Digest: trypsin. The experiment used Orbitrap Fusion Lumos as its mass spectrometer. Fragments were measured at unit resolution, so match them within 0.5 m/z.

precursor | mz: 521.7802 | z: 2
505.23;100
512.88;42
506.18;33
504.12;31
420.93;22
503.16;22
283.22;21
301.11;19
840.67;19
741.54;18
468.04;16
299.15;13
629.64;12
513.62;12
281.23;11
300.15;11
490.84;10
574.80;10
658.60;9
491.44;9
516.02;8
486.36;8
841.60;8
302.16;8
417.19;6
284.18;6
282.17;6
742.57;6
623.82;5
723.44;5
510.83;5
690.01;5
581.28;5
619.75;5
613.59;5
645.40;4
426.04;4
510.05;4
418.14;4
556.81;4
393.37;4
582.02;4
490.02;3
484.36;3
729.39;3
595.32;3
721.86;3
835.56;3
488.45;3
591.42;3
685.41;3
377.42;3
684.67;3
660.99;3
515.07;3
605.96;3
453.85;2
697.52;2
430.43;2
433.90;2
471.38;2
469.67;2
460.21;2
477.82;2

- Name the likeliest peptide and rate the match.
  {"TTVGAEISHK": "firm"}

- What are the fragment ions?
  y8++ 420.93, b5 430.43, y4 484.36, precursor-H2O++ 512.88, y5 613.59, y7-H2O 723.44, y7 741.54, y7 isotope 742.57, y8 840.67, y8 isotope 841.60

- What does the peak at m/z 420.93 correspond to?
  Peak at m/z 420.93, assigned y8++: the last 8 residues (VGAEISHK), charge 2+.

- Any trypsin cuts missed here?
  None were missed.

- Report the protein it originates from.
  Uncharacterized protein (SELMODRAFT_267998, D8RZR8), residues 198 to 207 (other genes whose proteins hold it: 1).

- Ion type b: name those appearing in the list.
  b5.